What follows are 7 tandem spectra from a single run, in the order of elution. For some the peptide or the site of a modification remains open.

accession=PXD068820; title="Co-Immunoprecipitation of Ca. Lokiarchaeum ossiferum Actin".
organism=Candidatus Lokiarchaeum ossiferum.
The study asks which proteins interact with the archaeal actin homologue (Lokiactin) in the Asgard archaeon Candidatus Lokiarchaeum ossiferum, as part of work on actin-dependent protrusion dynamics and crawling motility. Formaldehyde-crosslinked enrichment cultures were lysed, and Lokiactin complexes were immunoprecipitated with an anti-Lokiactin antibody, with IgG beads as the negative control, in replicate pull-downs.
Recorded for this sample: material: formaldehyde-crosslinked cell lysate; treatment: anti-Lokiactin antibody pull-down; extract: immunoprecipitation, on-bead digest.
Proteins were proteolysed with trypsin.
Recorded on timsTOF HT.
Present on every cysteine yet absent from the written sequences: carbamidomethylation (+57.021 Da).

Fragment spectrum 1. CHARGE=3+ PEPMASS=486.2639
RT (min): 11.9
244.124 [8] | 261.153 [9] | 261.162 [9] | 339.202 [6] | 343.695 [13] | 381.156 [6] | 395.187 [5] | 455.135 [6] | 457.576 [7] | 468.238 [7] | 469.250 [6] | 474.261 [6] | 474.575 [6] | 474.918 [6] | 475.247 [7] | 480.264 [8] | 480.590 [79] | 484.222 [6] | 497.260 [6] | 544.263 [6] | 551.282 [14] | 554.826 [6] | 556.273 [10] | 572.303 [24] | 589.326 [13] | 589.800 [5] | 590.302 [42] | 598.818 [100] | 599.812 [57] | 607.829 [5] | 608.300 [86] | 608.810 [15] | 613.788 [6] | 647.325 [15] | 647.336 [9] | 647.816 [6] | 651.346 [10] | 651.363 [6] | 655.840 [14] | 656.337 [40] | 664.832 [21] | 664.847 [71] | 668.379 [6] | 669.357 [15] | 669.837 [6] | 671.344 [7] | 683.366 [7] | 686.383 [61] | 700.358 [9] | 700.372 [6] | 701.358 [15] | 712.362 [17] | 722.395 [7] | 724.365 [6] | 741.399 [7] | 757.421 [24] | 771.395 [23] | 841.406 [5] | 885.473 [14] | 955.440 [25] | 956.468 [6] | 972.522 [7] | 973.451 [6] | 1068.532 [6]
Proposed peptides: none found

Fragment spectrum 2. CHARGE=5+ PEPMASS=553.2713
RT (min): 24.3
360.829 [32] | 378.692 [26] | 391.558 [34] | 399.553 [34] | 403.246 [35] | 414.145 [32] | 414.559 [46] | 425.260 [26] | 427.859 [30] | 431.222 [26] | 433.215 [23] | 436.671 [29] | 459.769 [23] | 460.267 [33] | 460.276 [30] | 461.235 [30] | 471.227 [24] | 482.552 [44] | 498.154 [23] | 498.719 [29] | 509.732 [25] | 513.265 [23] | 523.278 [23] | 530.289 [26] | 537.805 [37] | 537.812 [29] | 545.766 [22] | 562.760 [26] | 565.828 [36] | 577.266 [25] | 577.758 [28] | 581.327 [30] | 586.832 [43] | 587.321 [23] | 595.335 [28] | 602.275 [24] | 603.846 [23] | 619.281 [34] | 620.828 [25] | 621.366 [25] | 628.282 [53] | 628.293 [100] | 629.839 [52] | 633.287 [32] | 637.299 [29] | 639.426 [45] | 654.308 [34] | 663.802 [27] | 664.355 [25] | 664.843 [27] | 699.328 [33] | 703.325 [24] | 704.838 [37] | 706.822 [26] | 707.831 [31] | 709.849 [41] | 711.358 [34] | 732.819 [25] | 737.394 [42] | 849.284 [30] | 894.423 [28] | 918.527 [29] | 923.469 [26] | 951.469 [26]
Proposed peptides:
  RVLGQLHGGPSSCSATGTNRSDQYGR as its M+1 isotope (confidence 0.15)
  RVLGQLHGGPSSCSATGTN[+0.9840]RSDQYGR (confidence 0.10)
  something else (confidence 0.75)
Interpreted peaks (best match):
459.769	b9²⁺
460.267	b9²⁺ M+1
577.266	y10²⁺
595.335	b12²⁺
619.281	y11-NH3²⁺
654.308	y12-H2O²⁺
706.822	y13²⁺
709.849	b14-H2O²⁺
918.527	b9

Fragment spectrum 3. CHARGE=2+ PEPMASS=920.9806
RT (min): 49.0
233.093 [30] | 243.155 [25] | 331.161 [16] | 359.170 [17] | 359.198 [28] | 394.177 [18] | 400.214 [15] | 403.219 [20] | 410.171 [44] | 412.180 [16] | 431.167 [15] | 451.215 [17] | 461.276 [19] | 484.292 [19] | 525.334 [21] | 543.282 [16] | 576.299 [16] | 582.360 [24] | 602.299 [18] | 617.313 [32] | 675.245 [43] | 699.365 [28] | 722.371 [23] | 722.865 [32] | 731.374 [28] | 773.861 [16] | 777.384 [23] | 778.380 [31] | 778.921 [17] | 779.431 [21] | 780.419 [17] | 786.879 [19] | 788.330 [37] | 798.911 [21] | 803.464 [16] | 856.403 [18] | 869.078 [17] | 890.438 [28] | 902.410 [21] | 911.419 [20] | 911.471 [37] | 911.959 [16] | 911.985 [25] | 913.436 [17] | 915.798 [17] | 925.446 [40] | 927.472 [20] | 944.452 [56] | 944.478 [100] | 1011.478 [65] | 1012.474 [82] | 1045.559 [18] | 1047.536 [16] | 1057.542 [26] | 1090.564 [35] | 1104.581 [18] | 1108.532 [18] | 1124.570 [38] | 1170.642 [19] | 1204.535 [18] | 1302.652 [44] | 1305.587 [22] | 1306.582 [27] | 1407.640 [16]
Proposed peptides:
  IMTQQLLSFSNDGVSAK as its M+2 isotope (confidence 0.65)
  something else (confidence 0.35)
Interpreted peaks:
461.276	y5
576.299	y6
602.299	b5
777.384	y8
911.471	prec-NH3²⁺
1011.478	y10
1012.474	y10 M+1
1045.559	b9-NH3
1124.570	y11

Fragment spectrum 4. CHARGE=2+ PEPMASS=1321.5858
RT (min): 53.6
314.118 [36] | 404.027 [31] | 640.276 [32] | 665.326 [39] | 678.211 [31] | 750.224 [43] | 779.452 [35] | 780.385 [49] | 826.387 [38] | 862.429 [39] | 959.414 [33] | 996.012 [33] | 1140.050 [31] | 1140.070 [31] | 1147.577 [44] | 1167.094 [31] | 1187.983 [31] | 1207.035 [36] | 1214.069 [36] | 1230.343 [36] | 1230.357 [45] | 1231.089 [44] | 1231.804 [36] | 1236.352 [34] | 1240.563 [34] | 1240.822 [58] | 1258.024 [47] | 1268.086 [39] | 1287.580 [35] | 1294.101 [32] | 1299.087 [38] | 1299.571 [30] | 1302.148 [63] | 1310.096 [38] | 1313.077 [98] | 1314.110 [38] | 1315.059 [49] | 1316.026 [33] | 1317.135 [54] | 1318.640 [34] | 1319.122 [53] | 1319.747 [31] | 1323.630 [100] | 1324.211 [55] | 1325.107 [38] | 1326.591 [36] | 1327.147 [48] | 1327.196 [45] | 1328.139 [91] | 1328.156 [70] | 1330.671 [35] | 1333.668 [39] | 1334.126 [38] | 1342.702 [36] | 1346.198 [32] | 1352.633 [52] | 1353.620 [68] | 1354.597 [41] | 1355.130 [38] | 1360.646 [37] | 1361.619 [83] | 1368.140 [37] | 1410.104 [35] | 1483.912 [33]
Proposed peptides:
  CVN[+0.9840]LGQMHLFDSPWDGMLFMSR (confidence 0.30)
  CVNLGQ[+0.9840]MHLFDSPWDGMLFMSR (confidence 0.15)
  CVNLGQMHLFDSPWDGMLFMSR as its M+1 isotope (confidence 0.10)
  something else (confidence 0.45)
Interpreted peaks (best match):
1299.571	b11-NH3
1313.077	prec-NH3²⁺
1326.591	y11

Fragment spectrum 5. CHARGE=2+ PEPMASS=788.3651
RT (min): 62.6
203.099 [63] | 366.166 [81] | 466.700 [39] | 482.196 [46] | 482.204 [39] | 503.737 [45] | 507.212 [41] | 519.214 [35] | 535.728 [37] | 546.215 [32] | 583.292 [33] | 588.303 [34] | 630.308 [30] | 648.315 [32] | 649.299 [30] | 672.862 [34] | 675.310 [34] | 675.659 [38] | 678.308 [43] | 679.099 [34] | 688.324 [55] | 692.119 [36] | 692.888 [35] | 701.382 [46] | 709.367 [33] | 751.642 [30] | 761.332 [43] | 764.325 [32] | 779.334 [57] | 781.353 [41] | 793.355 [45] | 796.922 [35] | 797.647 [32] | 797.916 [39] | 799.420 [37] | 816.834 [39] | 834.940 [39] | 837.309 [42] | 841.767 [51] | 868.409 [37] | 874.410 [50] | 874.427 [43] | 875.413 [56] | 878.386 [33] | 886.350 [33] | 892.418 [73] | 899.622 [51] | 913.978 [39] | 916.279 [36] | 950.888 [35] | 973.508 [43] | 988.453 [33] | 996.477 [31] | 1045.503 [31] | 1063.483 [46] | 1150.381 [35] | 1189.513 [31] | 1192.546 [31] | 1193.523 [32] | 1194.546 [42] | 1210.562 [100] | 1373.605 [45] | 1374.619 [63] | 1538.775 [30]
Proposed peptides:
  SVSLTCMINGFYPS (confidence 0.85)
  something else (confidence 0.15)
Theoretical neutral mass: 1574.7109 Da
Precursor mass error: +3.0 ppm
Interpreted peaks:
203.099	y2
366.166	y3
482.196	int(NGFY)
761.332	b7-H2O
779.334	b7
874.410	b8-H2O
892.418	b8
988.453	b9-H2O
1063.483	b10
1189.513	y10
1192.546	b11-H2O
1193.523	b11-NH3
1210.562	b11
1373.605	b12
1374.619	b12 M+1

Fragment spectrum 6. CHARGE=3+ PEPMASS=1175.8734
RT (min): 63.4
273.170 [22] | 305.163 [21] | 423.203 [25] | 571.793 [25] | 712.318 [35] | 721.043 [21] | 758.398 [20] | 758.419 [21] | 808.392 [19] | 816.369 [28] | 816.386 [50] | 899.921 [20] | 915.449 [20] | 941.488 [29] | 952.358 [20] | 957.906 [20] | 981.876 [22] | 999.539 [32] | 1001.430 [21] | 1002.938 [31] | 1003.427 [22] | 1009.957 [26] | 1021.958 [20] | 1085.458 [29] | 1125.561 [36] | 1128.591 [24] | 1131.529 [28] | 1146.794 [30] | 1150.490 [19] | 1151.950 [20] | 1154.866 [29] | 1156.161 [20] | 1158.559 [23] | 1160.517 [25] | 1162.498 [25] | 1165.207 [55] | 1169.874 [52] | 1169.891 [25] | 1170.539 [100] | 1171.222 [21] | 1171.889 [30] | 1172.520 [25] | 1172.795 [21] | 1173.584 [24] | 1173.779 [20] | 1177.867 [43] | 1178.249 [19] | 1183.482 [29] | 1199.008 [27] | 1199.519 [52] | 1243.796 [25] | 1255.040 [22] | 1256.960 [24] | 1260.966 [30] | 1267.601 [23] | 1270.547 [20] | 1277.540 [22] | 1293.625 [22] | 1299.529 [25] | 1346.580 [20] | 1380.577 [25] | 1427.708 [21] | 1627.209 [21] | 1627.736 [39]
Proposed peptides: none found

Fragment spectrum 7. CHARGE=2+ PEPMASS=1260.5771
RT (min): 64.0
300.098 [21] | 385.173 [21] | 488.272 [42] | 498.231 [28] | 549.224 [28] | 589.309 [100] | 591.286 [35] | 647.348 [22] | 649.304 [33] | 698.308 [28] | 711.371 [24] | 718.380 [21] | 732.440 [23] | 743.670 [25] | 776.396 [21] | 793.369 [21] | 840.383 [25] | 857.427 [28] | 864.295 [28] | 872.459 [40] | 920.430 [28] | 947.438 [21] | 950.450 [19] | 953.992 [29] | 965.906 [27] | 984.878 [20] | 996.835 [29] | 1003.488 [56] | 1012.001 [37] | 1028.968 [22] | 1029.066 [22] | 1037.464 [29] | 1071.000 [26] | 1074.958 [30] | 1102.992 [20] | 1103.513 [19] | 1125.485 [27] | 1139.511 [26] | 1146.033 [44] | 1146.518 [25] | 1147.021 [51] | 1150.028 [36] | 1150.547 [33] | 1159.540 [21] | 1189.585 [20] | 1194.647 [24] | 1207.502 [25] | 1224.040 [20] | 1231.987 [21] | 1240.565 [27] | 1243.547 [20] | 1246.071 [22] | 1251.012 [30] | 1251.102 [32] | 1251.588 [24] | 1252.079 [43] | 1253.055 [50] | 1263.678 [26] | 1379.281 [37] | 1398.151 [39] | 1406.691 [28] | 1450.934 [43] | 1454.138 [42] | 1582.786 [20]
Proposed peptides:
  INTPMTQAYFAYDMPWP[+15.9949]GLMR as its M+1 isotope (confidence 0.40)
  INTPMTQAYFAYDMPWPGLM[+15.9949]R as its M+1 isotope (confidence 0.20)
  something else (confidence 0.40)
Interpreted peaks (best match):
589.309	y5
840.383	b8-NH3
857.427	b8
872.459	y7
1003.488	y8
1146.518	y19²⁺
1147.021	y19²⁺ M+1
1251.588	prec-NH3²⁺
1252.079	prec-NH3²⁺ M+1